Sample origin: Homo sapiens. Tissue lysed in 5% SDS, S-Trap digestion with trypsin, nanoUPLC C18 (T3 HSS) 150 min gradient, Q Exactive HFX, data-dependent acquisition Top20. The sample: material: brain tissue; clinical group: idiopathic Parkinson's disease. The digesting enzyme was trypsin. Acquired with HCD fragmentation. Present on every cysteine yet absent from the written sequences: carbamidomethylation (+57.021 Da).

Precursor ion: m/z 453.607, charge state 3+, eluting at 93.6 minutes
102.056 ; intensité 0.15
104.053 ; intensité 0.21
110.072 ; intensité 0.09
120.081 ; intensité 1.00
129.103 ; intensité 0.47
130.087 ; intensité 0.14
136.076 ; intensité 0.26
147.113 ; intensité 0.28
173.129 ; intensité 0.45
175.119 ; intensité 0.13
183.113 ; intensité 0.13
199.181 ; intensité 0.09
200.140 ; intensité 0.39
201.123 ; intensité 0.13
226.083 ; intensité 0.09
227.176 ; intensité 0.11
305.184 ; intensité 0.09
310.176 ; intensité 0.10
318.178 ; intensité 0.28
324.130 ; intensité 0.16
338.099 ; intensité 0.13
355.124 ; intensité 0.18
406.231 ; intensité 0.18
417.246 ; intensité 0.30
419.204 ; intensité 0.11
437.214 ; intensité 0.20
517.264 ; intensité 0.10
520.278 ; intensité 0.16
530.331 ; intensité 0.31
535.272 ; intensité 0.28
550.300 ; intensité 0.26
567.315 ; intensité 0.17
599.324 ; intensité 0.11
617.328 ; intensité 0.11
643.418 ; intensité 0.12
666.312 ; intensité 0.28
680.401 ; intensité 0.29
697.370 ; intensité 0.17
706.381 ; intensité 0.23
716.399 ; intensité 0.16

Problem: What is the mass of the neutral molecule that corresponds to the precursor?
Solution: That works out to 1357.799 Da: (m/z − 1.00728) × 3.

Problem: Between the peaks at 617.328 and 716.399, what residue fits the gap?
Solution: A gap of 99.071 fits valine (V), residue mass 99.068.

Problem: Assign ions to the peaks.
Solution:
mz,ion
147.113,y1 +K
318.178,y3 +GN
417.246,y4 +V
530.331,y5 +L
643.418,y6 +I
520.278,b4
617.328,b5 +P
716.399,b6 +V
129.103,y1-H2O
130.087,y1-NH3
599.324,b5-H2O
102.056,immonium E
136.076,immonium Y

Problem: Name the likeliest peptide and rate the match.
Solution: YEKVPVILVGNK
Est. probability: 0.99

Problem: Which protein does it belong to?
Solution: Ras-related protein Rap-2a (RAP2A, P10114), residues 106 to 117.